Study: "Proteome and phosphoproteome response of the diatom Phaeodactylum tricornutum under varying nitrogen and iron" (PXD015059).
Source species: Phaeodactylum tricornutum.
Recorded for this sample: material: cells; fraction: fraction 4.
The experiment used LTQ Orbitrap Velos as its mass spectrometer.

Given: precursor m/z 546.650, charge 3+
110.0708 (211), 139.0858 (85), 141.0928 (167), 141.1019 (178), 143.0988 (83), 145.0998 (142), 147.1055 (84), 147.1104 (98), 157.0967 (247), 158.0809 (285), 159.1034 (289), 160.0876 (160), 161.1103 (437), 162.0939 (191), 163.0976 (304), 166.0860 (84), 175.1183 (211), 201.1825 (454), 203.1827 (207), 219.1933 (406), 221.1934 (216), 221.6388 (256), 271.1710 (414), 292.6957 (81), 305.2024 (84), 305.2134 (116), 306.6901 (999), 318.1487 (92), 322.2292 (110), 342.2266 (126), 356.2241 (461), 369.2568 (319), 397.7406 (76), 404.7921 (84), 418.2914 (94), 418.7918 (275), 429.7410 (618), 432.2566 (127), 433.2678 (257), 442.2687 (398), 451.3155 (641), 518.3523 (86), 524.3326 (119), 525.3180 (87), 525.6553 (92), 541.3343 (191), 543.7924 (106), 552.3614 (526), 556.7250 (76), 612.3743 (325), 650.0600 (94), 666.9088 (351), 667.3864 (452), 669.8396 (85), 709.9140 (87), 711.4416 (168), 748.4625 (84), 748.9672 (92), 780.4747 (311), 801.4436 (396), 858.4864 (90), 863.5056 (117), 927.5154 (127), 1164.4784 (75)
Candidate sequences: {"(itraq8)-HVAVM(ox)LDTK(itraq8)": 0.99}
Mods: an iTRAQ 8-plex tag on the N-terminus, oxidation on M5 and an iTRAQ 8-plex tag on K9
Share of listed intensity explained: 48%
Backbone bonds with an ion: 8 of 8
Precursor neutral mass: 1636.928 Da
Order taken from the database: none
Fragment annotation: {"Imm-H": 110.07, "b1^2": 221.64, "b2^2": 271.17, "tag ion": 305.21, "b3^2": 306.69, "int AVM(ox)": 318.15, "b4^2": 356.22, "b5^2": 429.74, "b1": 442.27, "y1": 451.32, "precursor-CH4SO^3": 525.32, "precursor-CH4SO^3 iso1": 525.66, "b2": 541.33, "b7^2": 543.79, "y2": 552.36, "b3": 612.37, "y3": 667.39, "b4": 711.44, "y4": 780.47, "b5": 858.49, "y5-CH4SO": 863.51, "y5": 927.52}